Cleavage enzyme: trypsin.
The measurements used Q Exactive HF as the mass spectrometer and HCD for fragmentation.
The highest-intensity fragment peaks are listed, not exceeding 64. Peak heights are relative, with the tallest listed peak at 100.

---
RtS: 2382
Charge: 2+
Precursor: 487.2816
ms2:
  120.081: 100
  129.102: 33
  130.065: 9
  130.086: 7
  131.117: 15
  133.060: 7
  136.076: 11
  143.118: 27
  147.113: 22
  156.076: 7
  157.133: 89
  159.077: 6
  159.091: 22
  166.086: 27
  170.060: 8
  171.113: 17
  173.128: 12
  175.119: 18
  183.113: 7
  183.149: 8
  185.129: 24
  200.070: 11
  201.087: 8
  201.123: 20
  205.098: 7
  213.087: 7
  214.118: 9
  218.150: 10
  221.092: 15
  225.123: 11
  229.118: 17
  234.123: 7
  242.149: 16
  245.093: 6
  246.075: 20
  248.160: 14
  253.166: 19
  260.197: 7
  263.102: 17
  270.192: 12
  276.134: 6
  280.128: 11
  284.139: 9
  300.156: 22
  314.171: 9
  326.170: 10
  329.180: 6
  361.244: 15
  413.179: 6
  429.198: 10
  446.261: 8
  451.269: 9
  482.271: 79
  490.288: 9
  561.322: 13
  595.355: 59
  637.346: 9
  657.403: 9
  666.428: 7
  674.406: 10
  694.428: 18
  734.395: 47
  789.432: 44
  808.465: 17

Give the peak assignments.
| m/z | ion |
|---|---|
| 157.133 | a2+ |
| 789.432 | y7+ |
| 129.102 | y1-H2O+ |
| 185.129 | b2+ |
| 300.156 | b3+ |
| 147.113 | y1+ |
| 361.244 | y3+ |
| 248.160 | y2+ |
| 561.322 | y5+ |
| 674.406 | y6+ |
| 429.198 | int. DLAE |
| 490.288 | y4+ |
| 314.171 | int. LAE |
| 130.086 | y1-NH3+ |

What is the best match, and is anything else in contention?
  ALDLAELTK (confidence 99%)

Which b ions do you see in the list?
b2 and b3.

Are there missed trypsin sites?
Zero.